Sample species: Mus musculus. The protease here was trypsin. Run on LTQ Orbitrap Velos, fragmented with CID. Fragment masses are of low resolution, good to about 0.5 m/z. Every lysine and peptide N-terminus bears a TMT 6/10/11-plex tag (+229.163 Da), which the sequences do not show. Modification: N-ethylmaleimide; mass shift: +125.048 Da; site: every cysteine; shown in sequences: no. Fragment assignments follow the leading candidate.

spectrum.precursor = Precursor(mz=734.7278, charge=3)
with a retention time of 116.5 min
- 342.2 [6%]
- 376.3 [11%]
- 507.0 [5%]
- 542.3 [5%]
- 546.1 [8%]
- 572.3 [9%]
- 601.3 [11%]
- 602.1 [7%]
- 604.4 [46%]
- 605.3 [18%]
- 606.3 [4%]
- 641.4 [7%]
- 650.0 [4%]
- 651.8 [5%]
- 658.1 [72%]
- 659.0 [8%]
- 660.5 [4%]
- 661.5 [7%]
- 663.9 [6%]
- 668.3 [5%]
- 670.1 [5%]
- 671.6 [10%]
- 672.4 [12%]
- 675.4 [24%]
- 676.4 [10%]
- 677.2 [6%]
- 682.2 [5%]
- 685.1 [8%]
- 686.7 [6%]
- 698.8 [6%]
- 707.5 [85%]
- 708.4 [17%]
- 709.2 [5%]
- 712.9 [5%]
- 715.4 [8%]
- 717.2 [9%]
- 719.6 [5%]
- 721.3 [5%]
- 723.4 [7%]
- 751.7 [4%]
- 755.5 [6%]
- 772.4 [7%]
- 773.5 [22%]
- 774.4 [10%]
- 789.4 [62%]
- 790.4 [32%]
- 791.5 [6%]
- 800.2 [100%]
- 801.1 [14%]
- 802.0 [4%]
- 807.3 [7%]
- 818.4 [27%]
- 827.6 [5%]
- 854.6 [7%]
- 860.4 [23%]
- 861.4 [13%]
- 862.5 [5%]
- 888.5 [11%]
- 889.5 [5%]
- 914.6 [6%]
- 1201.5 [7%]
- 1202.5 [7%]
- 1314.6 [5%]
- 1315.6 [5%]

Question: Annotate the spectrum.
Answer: 800.2 -> b13(2+) | 707.5 -> b11(2+) | 658.1 -> b10(2+) | 789.4 -> y4 | 604.4 -> y2 | 790.4 -> y4+i | 675.4 -> y3 | 860.4 -> b6 | 773.5 -> b5 | 605.3 -> y2+i | 861.4 -> b6+i | 376.3 -> y1 | 888.5 -> y5 | 601.3 -> b9(2+) | 676.4 -> y3+i | 671.6 -> y9(2+) | 774.4 -> b5+i | 715.4 -> y10(2+) | 1201.5 -> b9 | 1314.6 -> b10 | 1315.6 -> b10+i | 889.5 -> y5+i | 660.5 -> b4

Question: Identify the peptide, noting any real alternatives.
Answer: GMELLSPEDLVNACK, very high, 99%

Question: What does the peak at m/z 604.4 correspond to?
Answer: m/z 604.4 represents y2, namely the last 2 residues (CK), charge 1+.